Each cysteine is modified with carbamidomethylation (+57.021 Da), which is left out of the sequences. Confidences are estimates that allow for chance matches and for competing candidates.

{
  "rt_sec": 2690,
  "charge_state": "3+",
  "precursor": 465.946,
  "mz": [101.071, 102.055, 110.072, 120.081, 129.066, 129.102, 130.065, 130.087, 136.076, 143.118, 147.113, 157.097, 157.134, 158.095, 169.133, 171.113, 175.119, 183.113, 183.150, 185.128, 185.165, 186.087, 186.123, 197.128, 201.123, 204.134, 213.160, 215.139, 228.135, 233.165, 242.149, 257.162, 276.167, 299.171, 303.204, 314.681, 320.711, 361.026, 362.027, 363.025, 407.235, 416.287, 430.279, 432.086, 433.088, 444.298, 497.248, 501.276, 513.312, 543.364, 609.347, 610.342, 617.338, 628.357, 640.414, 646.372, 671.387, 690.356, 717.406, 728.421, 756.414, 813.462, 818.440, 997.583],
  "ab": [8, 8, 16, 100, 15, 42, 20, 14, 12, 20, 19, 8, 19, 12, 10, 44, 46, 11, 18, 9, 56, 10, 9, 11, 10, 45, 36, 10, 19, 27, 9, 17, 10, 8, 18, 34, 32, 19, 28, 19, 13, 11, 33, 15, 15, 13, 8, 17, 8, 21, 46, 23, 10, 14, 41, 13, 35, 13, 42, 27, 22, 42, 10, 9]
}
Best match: RLPGAGGFPLGVVR - very likely
Theoretical neutral mass: 1394.8147 Da
Matched intensity: 30%
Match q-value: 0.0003
Protein: Lipid II isoglutaminyl synthase (glutamine-hydrolyzing) subunit GatD (cobQ, Q0RSZ1)
Residues: 166-179
Measured neutral mass: 1394.816 Da
Residues the ladder does not order: R1-G7, G11-V13
Peak identities: 120.081 immonium F | 158.095 y1-NH3 | 175.119 y1 | 186.087 GAG internal | 257.162 y2-NH3 | 320.711 y6²⁺ | 407.235 b4-NH3 | 430.279 y4 | 543.364 y5 | 609.347 b7 | 640.414 y6 | 728.421 a8 | 756.414 b8

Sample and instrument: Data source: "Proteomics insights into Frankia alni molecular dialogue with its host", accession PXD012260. Sample origin: Frankia alni ACN14a. Recorded for this sample: strain: ACN14a. Peptides were generated by digestion with trypsin. Data acquired on Q Exactive.